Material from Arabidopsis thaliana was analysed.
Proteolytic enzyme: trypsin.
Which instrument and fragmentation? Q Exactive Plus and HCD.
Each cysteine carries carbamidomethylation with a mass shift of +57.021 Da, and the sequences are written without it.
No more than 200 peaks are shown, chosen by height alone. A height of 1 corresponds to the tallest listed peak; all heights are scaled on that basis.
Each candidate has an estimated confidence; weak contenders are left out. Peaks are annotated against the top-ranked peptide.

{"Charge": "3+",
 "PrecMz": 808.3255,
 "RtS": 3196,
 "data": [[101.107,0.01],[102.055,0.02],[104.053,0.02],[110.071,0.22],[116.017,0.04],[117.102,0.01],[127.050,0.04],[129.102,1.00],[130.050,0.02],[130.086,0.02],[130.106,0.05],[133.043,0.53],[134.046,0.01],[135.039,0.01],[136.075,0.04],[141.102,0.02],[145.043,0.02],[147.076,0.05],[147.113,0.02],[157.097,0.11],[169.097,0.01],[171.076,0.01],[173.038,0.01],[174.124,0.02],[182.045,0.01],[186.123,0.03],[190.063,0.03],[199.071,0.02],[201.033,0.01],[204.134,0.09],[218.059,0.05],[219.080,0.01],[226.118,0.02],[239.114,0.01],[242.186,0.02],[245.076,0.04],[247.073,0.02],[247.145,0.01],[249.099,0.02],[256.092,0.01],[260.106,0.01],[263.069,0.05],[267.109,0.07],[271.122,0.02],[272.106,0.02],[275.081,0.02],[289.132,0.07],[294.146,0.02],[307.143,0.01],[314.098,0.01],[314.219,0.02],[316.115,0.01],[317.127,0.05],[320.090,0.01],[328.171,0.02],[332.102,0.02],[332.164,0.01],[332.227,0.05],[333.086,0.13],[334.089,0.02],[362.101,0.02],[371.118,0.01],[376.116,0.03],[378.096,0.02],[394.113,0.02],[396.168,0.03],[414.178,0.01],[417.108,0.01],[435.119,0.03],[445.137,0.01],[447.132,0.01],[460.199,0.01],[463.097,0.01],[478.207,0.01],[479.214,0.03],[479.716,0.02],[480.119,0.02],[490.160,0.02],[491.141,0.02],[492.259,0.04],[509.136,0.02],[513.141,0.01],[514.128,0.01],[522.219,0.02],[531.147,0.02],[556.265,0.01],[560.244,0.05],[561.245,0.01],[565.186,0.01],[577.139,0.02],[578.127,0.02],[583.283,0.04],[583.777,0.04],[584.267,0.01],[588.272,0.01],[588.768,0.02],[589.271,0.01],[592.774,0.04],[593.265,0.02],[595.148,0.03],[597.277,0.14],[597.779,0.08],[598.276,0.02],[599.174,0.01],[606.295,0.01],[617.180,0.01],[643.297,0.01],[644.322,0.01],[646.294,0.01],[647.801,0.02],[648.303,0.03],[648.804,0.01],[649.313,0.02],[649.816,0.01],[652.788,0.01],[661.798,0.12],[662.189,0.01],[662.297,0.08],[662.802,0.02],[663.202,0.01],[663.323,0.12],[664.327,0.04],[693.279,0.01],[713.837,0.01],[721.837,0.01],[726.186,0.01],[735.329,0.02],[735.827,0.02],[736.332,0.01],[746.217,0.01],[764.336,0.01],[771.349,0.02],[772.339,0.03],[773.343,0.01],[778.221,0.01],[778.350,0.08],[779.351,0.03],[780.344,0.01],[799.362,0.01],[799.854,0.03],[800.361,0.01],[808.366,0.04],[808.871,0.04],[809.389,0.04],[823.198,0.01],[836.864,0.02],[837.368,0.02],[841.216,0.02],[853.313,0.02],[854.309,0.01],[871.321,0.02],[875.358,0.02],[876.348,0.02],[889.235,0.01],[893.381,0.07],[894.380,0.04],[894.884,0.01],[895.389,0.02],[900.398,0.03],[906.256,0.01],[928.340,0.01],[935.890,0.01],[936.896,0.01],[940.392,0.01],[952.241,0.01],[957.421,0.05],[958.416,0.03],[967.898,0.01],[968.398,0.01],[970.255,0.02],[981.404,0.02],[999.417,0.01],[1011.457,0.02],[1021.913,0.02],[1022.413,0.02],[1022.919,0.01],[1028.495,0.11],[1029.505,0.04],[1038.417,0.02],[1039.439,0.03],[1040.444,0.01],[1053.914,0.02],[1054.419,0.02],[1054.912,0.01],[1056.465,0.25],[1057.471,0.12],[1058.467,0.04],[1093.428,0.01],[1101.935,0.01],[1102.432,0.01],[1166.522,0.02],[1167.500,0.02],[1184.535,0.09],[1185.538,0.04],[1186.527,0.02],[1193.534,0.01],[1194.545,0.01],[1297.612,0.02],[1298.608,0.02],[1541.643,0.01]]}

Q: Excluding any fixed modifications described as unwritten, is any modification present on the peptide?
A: Yes, it has oxidation on M6.

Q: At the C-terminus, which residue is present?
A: Lysine (K).

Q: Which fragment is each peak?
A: 129.102: a2; 133.043: immonium C(cam); 333.086: internal CGD; 663.323: y6; 157.097: b2; 204.134: y2; 1184.535: y10; 778.350: y7; 893.381: y8; 289.132: a3; 130.106: a2 isotope; 317.127: b3; 332.227: y3; 136.075: immonium Y; 894.380: y8 isotope; 1185.538: y10 isotope; 664.327: y6 isotope; 492.259: y4; 592.774: y10^2+; 186.123: y2-H2O; 376.116: internal MDE; 435.119: internal GDM[Oxidation]D; 779.351: y7 isotope; 895.389: y8 2nd isotope; 480.119: internal CGDM[Oxidation]; 771.349: y13^2+; 491.141: internal DMDE; 836.864: y14^2+; 1298.608: y11 isotope; 314.219: y3-H2O; 104.053: immonium M; 509.136: internal DM[Oxidation]DM; 1297.612: y11; 876.348: y8-NH3; 1054.419: y18^2+ isotope; 334.089: internal CGD isotope; 378.096: internal DM[Oxidation]D; 130.086: y1-NH3; 332.102: internal GNC; 147.113: y1; 1166.522: y10-H2O; 522.219: internal KYDD; 102.055: immonium E; 837.368: y14^2+ isotope; 875.358: y8-H2O; 1053.914: y18^2+; 1167.500: y10-NH3; 362.101: internal DMD; 968.398: y16^2+ isotope; 320.090: internal GDM[Oxidation]; 646.294: y6-NH3; 967.898: y16^2+; 1054.912: y18^2+ 2nd isotope; 101.107: immonium K; 713.837: y12^2+; 134.046: immonium C(cam) isotope; 332.164: y6^2+; 460.199: internal GNCK

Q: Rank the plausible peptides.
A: GVCGDM[Oxidation]DMDEIKYDDGNCKGK
Confidence in the match: very likely
Alternative assignments: GVCGDMDM[Oxidation]DEIKYDDGNCKGK (long shot)
The site of the modification is ambiguous.

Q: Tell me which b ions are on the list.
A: b2 and b3.

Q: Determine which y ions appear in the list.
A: y1, y2, y3, y4, y6, y7, y8, y10, y11, y12, y13, y14, y16 and y18.

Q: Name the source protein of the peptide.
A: Receptor-like protein kinase FERONIA (FER, Q9SCZ4), residues 823 to 843; the same sequence is also encoded elsewhere (other genes: 4).

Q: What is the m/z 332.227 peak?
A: Peak m/z 332.227 -> y3: the last 3 residues (KGK), charge 1+.